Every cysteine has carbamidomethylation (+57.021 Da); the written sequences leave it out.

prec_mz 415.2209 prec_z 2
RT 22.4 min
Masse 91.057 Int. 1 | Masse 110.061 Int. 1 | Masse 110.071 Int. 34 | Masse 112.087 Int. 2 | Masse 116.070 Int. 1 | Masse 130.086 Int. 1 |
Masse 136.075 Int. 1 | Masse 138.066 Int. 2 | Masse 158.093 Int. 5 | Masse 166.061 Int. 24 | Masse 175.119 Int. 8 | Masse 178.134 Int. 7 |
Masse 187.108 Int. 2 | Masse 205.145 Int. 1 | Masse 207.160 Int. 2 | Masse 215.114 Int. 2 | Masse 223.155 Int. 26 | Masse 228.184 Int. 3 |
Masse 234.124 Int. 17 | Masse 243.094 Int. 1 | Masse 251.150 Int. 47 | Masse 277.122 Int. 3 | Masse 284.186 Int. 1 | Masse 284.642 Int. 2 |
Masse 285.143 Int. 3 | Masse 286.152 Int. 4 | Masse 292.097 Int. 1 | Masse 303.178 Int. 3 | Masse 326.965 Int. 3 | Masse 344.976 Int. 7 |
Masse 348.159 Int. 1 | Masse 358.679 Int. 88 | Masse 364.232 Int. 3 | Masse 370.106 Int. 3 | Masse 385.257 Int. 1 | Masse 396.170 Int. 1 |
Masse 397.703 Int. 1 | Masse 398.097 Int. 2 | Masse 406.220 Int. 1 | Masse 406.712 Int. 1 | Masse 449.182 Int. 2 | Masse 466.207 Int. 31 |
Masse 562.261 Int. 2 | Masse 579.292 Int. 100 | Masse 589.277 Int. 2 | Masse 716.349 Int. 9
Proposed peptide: LHIM(+31.99)AGR
Certainty: highly likely
Close rivals: none found
Calculated monoisotopic mass: 828.4276 Da
Share of listed intensity explained: 80%
Bonds covered: 5 of 6
Measured neutral mass: 828.427 Da
Explained peaks:
Masse 91.057 Int. 1 "?" | Masse 110.061 Int. 1 "?" | Masse 110.071 Int. 34 "imm. H" | Masse 112.087 Int. 2 "imm. R-NH3" | Masse 116.070 Int. 1 "?" | Masse 130.086 Int. 1 "?" |
Masse 136.075 Int. 1 "?" | Masse 138.066 Int. 2 "?" | Masse 158.093 Int. 5 "y1-NH3" | Masse 166.061 Int. 24 "?" | Masse 175.119 Int. 8 "y1" | Masse 178.134 Int. 7 "?" |
Masse 187.108 Int. 2 "?" | Masse 205.145 Int. 1 "?" | Masse 207.160 Int. 2 "?" | Masse 215.114 Int. 2 "y2-NH3" | Masse 223.155 Int. 26 "a2" | Masse 228.184 Int. 3 "?" |
Masse 234.124 Int. 17 "?" | Masse 243.094 Int. 1 "?" | Masse 251.150 Int. 47 "b2" | Masse 277.122 Int. 3 "internal IM(+31.99)" | Masse 284.186 Int. 1 "?" | Masse 284.642 Int. 2 "?" |
Masse 285.143 Int. 3 "?" | Masse 286.152 Int. 4 "y3-NH3" | Masse 292.097 Int. 1 "internal M(+31.99)AG" | Masse 303.178 Int. 3 "y3" | Masse 326.965 Int. 3 "?" | Masse 344.976 Int. 7 "?" |
Masse 348.159 Int. 1 "internal IM(+31.99)A" | Masse 358.679 Int. 88 "y6^2" | Masse 364.232 Int. 3 "b3" | Masse 370.106 Int. 3 "?" | Masse 385.257 Int. 1 "?" | Masse 396.170 Int. 1 "?" |
Masse 397.703 Int. 1 "?" | Masse 398.097 Int. 2 "?" | Masse 406.220 Int. 1 "parent-H2O^2" | Masse 406.712 Int. 1 "parent-NH3^2" | Masse 449.182 Int. 2 "y4-NH3" | Masse 466.207 Int. 31 "y4" |
Masse 562.261 Int. 2 "y5-NH3" | Masse 579.292 Int. 100 "y5" | Masse 589.277 Int. 2 "?" | Masse 716.349 Int. 9 "y6"

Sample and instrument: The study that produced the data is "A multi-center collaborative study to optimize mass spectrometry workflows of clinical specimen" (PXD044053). This one is from Homo sapiens. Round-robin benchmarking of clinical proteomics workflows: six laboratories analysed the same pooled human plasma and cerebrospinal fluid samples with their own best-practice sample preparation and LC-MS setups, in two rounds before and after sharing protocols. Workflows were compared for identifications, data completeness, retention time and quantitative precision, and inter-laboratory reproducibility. The digesting enzyme was trypsin. Fragmentation method: HCD.